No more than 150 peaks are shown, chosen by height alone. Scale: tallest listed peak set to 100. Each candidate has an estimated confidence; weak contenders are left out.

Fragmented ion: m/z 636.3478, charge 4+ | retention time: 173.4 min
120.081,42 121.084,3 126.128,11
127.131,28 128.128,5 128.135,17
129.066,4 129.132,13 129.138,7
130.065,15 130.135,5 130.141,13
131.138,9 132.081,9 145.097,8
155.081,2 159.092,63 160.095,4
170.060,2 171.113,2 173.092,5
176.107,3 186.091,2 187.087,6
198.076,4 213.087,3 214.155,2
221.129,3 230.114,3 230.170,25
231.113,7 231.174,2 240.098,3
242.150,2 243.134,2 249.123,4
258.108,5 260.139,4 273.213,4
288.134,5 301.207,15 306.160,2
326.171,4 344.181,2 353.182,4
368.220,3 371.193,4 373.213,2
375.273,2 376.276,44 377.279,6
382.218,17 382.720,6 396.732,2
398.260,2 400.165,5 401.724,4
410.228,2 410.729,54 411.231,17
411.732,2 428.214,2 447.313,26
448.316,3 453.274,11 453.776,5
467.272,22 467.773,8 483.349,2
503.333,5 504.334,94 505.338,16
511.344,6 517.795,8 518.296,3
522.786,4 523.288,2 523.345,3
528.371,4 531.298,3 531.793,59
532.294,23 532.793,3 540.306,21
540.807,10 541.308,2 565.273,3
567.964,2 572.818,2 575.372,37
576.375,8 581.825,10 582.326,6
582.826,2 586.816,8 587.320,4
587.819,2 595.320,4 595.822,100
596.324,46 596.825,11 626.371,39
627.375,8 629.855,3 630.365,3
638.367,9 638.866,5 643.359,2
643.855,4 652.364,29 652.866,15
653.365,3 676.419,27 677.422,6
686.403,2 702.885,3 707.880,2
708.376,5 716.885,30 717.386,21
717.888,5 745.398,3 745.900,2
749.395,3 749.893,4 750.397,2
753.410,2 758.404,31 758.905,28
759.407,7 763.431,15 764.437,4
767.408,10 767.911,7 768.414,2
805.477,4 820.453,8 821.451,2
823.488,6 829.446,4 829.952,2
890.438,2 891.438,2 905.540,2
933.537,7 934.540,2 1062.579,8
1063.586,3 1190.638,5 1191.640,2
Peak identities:
376.276 → y1
447.313 → y2
504.334 → y3
575.372 → y4
676.419 → y5
823.488 → y6
301.207 → b1
398.260 → b2
511.344 → b3
626.371 → b4
763.431 → b5
382.218 → b5^2
820.453 → b6
410.729 → b6^2
933.537 → b7
467.272 → b7^2
1062.579 → b8
531.793 → b8^2
1190.638 → b9
595.822 → b9^2
652.364 → b10^2
716.885 → b11^2
767.408 → b12^2
805.477 → y6-H2O
373.213 → b5-H2O^2
401.724 → b6-H2O^2
522.786 → b8-H2O^2
586.816 → b9-H2O^2
643.359 → b10-H2O^2
643.855 → b10-NH3^2
707.880 → b11-H2O^2
708.376 → b11-NH3^2
758.404 → b12-H2O^2
273.213 → a1
483.349 → a3
905.540 → a7
129.066 → int AG
145.097 → int TA-CO
155.081 → int TA-H2O
171.113 → int GL
173.092 → int TA
214.155 → int QL-CO
221.129 → int FT-CO
230.114 → int TAG
231.113 → int FT-H2O
240.098 → int EQ-H2O
242.150 → int QL
243.134 → int LE
249.123 → int FT
258.108 → int EQ
260.139 → int TW-CO
288.134 → int TW
326.171 → int PID
344.181 → int LET
353.182 → int LEQ-H2O
371.193 → int LEQ
428.214 → int GLEQ
120.081 → imm. F
159.092 → imm. W
230.170 → tag ion
126.128 → reporter
127.131 → reporter
128.128 → reporter
128.135 → reporter
129.132 → reporter
129.138 → reporter
130.135 → reporter
130.141 → reporter
131.138 → reporter
121.084 → imm. F+i
160.095 → imm. W+i
231.174 → tag ion+i
377.279 → y1+i
382.720 → b5^2+i
411.231 → b6^2+i
411.732 → b6^2+2i
448.316 → y2+i
467.773 → b7^2+i
505.338 → y3+i
523.288 → b8-H2O^2+i
532.294 → b8^2+i
532.793 → b8^2+2i
576.375 → y4+i
587.320 → b9-H2O^2+i
587.819 → b9-H2O^2+2i
596.324 → b9^2+i
596.825 → b9^2+2i
627.375 → b4+i
652.866 → b10^2+i
653.365 → b10^2+2i
677.422 → y5+i
717.386 → b11^2+i
717.888 → b11^2+2i
758.905 → b12-H2O^2+i
759.407 → b12-H2O^2+2i
764.437 → b5+i
767.911 → b12^2+i
768.414 → b12^2+2i
821.451 → b6+i
934.540 → b7+i
1063.586 → b8+i
1191.640 → b9+i
Peptide call: [TMT6plex]-APIDHGLEQLETWFTAGAK[TMT6plex] - secure, 99%
Modifications: a TMT 6/10/11-plex tag on the N-terminus and a TMT 6/10/11-plex tag on K19
Chemical formula: C111[13C]8H182N26[15N]2O33
Theoretical neutral mass: 2541.3633 Da
Matched intensity: 86%
Bonds covered: 18 of 18
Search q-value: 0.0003
From protein: Signal transducer and activator of transcription 2 (STAT2, P52630)
Protein positions: 249-267
Species: Homo sapiens
Measured neutral mass: 2541.362 Da
Residues whose order the peaks leave open: none

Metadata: Sample: Homo sapiens. Recorded for this sample: material: lung tissue; clinical group: never-smoker lung adenocarcinoma without EGFR or ALK alteration; extract: tryptic peptides, high-pH reversed-phase fraction, global proteome; fraction: 6. Digested with trypsin. Setup: Q Exactive, HCD.